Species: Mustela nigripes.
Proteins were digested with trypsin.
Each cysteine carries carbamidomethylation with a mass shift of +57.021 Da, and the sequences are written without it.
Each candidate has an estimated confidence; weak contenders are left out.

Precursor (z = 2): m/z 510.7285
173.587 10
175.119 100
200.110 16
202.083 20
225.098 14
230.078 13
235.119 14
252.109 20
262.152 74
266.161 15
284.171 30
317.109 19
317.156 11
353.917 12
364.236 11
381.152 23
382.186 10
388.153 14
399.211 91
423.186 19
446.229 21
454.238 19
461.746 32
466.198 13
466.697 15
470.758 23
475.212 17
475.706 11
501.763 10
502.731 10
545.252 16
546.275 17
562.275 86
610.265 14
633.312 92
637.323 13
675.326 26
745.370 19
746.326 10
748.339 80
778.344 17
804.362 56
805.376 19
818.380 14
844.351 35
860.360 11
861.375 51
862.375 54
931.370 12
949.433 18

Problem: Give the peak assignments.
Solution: 175.119 -> y1; 633.312 -> y5; 399.211 -> y3; 562.275 -> y4; 748.339 -> y6; 262.152 -> y2; 862.375 -> y7; 202.083 -> int SN; 423.186 -> y7-NH3²⁺; 317.109 -> int SND; 475.212 -> y8²⁺; 545.252 -> y4-NH3; 466.697 -> y8-NH3²⁺; 225.098 -> int HS; 230.078 -> int ND; 317.156 -> y5²⁺; 382.186 -> y3-NH3

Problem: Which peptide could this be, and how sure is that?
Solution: ASNDAYHSR
Confidence: near certain

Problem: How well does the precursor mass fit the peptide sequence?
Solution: The error is +0.4 ppm relative to the theoretical m/z of 510.7283.